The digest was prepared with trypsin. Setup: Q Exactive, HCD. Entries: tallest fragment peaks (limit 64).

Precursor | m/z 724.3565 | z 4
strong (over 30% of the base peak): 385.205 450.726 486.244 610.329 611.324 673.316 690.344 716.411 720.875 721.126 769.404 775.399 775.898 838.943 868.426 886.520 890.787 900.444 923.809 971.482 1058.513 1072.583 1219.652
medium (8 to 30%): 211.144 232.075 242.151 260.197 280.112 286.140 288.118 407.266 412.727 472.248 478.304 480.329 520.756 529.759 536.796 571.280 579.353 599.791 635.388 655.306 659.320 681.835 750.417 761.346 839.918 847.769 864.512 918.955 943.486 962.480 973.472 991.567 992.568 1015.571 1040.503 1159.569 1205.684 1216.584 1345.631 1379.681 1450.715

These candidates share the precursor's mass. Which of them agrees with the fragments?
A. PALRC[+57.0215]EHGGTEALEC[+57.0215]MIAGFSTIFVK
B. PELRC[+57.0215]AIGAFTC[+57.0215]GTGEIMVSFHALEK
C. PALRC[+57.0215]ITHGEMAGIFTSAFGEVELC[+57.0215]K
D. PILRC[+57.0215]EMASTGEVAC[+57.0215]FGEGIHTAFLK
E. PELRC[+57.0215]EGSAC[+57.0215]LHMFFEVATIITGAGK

D, that is, PILRC[+57.0215]EMASTGEVAC[+57.0215]FGEGIHTAFLK.

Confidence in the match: 0.99
Fragment ions:
260.197  y2
407.266  y3
478.304  y4
579.353  y5
716.411  y6
886.520  y8
1072.583  y10
536.796  y10^2+
1219.652  y11
610.329  y11^2+
1379.681  y12
690.344  y12^2+
1450.715  y13
775.399  y14^2+
839.918  y15^2+
868.426  y16^2+
918.955  y17^2+
962.480  y18^2+
211.144  b2
480.329  b4
769.404  b6
385.205  b6^2+
900.444  b7
450.726  b7^2+
971.482  b8
486.244  b8^2+
1058.513  b9
529.759  b9^2+
1159.569  b10
1216.584  b11
1345.631  b12
673.316  b12^2+
681.835  y12-17^2+
1040.503  b9-18
520.756  b9-18^2+
571.280  b10-18^2+
599.791  b11-18^2+
943.486  a8
232.075  int AC[+57.0215]
286.140  int GEV
288.118  int TGE
775.898  y14^2+ M+1